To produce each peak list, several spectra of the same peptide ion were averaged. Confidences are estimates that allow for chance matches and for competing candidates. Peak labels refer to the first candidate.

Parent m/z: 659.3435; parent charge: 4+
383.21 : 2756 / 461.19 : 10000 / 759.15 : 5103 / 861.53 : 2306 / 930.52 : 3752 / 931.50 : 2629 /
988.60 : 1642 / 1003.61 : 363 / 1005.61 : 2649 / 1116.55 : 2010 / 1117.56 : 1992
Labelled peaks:
mz,ion
383.21,y3 +HAR
930.52,y8
1116.55,y10 +DA
759.15,y14++
461.19,b4
861.53,b8
1005.61,b10 +GS
931.50,y8 13C
Assignment: PLLHEVATGSLDEGVDALSYLAHAR [0.90]
Theoretical neutral mass: 2633.3449 Da
Bonds covered: 7 of 24
Residues the ladder does not order: P1-H4, E5-T8, G9-S10, D12-V15, D16-A17, L18-A22, H23-R25

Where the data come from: The material is from Escherichia coli. Note that fragmentation was by HCD. Fragment m/z values are accurate only to about 0.5.